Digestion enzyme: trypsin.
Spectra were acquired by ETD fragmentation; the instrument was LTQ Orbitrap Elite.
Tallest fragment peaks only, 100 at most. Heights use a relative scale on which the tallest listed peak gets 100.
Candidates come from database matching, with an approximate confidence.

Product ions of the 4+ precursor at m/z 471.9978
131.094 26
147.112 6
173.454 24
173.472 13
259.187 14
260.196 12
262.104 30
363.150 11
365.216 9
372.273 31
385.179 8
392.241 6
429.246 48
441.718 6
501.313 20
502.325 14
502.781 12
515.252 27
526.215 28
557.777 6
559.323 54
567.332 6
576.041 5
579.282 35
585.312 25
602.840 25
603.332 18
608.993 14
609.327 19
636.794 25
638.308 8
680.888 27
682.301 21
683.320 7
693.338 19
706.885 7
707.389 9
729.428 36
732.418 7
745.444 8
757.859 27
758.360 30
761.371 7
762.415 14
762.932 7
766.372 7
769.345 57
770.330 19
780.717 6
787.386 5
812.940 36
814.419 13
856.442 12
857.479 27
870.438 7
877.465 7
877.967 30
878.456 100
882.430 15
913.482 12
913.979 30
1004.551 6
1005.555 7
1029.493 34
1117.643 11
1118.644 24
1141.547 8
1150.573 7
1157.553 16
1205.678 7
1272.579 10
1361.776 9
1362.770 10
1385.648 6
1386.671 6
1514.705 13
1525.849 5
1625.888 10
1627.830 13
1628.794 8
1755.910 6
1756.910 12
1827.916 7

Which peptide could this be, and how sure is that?
DETYRSLFQDLELKK (confidence 99%)

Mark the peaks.
131.094 z1 | 147.112 y1 | 259.187 z2 | 260.196 z2+H | 262.104 c2 | 363.150 c3 | 365.216 z6^2+ | 372.273 z3 | 385.179 c6^2+ | 429.246 z7^2+ | 441.718 c7^2+ | 501.313 z4 | 502.325 z4+H | 502.781 z8^2+ | 515.252 c8^2+ | 526.215 c4 | 559.323 z9^2+ | 579.282 c9^2+ | 585.312 z14^3+ | 602.840 z10^2+ | 636.794 c10^2+ | 680.888 z11^2+ | 693.338 c11^2+ | 729.428 z6 | 745.444 y6 | 757.859 c12^2+ | 758.360 c12^2+ M+1 | 762.415 z12^2+ | 769.345 c6 | 812.940 z13^2+ | 857.479 z7 | 877.465 z14^2+ | 878.456 c14^2+ | 882.430 c7 | 1004.551 z8 | 1005.555 z8+H | 1029.493 c8 | 1117.643 z9 | 1118.644 z9+H | 1157.553 c9 | 1205.678 z10+H | 1272.579 c10 | 1361.776 z11+H | 1362.770 z11+H M+1 | 1385.648 c11 | 1514.705 c12 | 1625.888 z13+H | 1755.910 c14 | 1756.910 c14 M+1

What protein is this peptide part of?
Glutamate receptor 2 (Gria2, P23819), residues 189 to 203.